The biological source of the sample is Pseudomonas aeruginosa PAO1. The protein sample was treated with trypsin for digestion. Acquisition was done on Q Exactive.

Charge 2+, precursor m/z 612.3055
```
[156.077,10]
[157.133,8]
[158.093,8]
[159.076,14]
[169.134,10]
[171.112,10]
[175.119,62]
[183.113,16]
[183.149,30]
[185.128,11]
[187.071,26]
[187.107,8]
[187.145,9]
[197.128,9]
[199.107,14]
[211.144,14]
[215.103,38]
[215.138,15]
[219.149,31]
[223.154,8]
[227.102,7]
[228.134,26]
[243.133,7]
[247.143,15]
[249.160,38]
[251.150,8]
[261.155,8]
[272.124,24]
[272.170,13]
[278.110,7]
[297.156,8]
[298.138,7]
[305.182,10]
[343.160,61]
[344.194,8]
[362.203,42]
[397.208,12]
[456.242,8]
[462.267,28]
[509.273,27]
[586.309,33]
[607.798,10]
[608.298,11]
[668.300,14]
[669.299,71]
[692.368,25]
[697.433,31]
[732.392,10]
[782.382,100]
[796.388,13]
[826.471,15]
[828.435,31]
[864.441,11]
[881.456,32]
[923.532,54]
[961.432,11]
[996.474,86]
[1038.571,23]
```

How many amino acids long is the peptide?
It contains 12 residues.

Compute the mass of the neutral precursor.
Result 1222.596 Da; calc: (m/z − 1.00728) × 2.

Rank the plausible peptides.
* AGVDVLC(+57.02)FGGTK (prob. 0.99)

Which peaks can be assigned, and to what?
b3+ = 228.134 | internal-GVD = 272.124 | y3+ = 305.182 | b4+ = 343.160 | y4-H2O+ = 344.194 | y4+ = 362.203 | y5+ = 509.273 | y6+ = 669.299 | y7+ = 782.382 | y8-NH3+ = 864.441 | y8+ = 881.456 | y9+ = 996.474

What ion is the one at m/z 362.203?
The ion y4+ gives the peak at m/z 362.203; it corresponds to the last 4 residues (GGTK), charge 1+.

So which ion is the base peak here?
The identity of the m/z 782.382 peak is y7+: the last 7 residues (LCFGGTK), charge 1+.

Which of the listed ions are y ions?
y3, y4, y5, y6, y7, y8 and y9.

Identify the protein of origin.
Low specificity L-threonine aldolase (ltaE, Q9HTF1), residues 196 to 207.